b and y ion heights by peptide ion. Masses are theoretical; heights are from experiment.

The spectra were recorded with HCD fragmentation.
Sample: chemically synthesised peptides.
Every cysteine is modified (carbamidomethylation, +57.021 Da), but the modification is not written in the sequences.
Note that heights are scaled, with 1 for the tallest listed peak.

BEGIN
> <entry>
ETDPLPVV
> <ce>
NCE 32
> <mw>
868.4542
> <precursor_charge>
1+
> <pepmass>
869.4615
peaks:
> 217.155 [0.060] <y2+>
> 231.098 [0.070] <b2+>
> 314.207 [1.000] <y3+>
> 346.124 [0.100] <b3+>
> 427.292 [0.030] <y4+>
> 443.177 [0.160] <b4+>
> 524.344 [0.070] <y5+>
> 556.261 [0.120] <b5+>
> 653.314 [0.030] <b6+>
> 752.383 [0.040] <b7+>
END

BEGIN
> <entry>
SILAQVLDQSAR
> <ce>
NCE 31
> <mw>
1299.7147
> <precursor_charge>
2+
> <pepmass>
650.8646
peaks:
> 175.119 [0.270] <y1+>
> 201.123 [0.930] <b2+>
> 246.156 [0.070] <y2+>
> 314.207 [0.680] <b3+>
> 333.188 [0.120] <y3+>
> 385.245 [0.190] <b4+>
> 458.746 [0.050] <y8++>
> 461.247 [0.360] <y4+>
> 494.265 [0.020] <y9++>
> 513.303 [0.090] <b5+>
> 550.807 [0.040] <y10++>
> 576.274 [0.500] <y5+>
> 612.372 [0.080] <b6+>
> 689.358 [1.000] <y6+>
> 788.426 [0.790] <y7+>
> 916.485 [0.620] <y8+>
> 987.522 [0.760] <y9+>
> 1100.606 [0.350] <y10+>
END

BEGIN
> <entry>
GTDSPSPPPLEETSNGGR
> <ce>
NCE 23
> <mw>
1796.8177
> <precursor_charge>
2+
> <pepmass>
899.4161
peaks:
> 545.220 [0.428] <b6+>
> 627.310 [1.000] <y12++>
> 719.352 [0.857] <y14++>
> 762.868 [0.286] <y15++>
> 1156.559 [0.143] <y11+>
> 1253.612 [0.571] <y12+>
END

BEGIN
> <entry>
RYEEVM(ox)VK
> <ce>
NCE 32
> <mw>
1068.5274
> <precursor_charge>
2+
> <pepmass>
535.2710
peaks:
> 147.113 [0.830] <y1+>
> 246.181 [0.520] <y2+>
> 320.172 [0.030] <b2+>
> 339.166 [0.100] <b5++>
> 393.217 [0.130] <y3+>
> 412.684 [0.250] <b6++>
> 449.214 [0.100] <b3+>
> 462.218 [0.020] <b7++>
> 492.285 [0.060] <y4+>
> 578.257 [0.560] <b4+>
> 621.328 [0.030] <y5+>
> 677.325 [1.000] <b5+>
> 750.370 [0.020] <y6+>
> 824.361 [0.900] <b6+>
> 913.434 [0.020] <y7+>
> 923.429 [0.340] <b7+>
END